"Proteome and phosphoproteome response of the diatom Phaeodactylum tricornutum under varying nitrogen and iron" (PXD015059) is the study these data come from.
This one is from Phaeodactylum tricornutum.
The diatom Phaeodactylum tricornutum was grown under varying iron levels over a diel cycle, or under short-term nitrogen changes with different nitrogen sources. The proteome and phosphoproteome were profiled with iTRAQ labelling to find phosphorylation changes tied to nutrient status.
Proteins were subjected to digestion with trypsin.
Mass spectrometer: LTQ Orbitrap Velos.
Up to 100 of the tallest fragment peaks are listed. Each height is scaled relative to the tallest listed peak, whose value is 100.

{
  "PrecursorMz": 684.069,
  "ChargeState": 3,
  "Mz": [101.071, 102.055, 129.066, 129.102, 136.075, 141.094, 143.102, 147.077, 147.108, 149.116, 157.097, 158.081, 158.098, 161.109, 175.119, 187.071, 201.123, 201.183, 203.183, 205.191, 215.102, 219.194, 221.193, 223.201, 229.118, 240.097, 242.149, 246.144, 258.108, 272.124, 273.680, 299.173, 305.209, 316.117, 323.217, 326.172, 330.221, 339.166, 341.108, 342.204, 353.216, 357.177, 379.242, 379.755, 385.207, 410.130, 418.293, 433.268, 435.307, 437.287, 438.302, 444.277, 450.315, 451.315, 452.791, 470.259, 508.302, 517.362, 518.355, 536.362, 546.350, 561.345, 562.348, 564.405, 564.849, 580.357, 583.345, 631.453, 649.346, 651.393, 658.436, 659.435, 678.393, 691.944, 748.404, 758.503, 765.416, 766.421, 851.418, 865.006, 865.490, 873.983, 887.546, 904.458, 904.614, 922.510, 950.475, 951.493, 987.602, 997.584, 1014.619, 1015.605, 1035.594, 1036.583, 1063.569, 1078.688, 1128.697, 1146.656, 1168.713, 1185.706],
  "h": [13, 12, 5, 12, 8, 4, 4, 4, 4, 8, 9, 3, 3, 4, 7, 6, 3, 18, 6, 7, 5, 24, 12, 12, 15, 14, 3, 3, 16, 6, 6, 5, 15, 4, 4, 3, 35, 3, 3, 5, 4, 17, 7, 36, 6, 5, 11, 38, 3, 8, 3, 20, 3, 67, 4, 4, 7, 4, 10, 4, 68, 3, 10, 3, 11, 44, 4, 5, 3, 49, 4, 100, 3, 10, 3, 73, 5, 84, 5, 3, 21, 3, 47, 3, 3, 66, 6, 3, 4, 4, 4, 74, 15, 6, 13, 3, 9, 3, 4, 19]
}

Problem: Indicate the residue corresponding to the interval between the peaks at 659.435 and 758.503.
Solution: Subtraction gives 99.068, which matches the residue mass of valine (V) (99.068).

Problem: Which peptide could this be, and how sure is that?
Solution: [iTRAQ8plex]-QIIVEQLGVDAEK[iTRAQ8plex]
P(correct): 0.99
Alternative assignments: none

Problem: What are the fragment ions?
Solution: immonium Q = 101.071, immonium E = 102.055, internal GV-CO = 129.102, internal GV = 157.097, internal DA = 187.071, internal VE-CO = 201.123, internal VD = 215.102, internal VE = 229.118, internal EQ-H2O = 240.097, internal QL = 242.149, internal EQ = 258.108, internal GVD = 272.124, cleaved tag = 305.209, internal VEQ-H2O = 339.166, internal VEQ = 357.177, internal LGVD = 385.207, b1 = 433.268, y1 = 451.315, internal IVEQ = 470.259, a2 = 518.355, b2 = 546.350, y2-H2O = 562.348, y2 = 580.357, y3 = 651.393, b3 = 659.435, parent-NH3 3+ = 678.393, y4-H2O = 748.404, b4 = 758.503, y4 = 766.421, y5 = 865.490, b5 = 887.546, y6 = 922.510, a6 = 987.602, b6-H2O = 997.584, b6 = 1015.605, y7 = 1035.594, b8 = 1185.706

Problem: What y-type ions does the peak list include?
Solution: y1, y2, y3, y4, y5, y6 and y7.

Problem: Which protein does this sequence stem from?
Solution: Acyl carrier protein (PTTT1_LOCUS28908, A0A8J9SYI6), residues 5 to 17.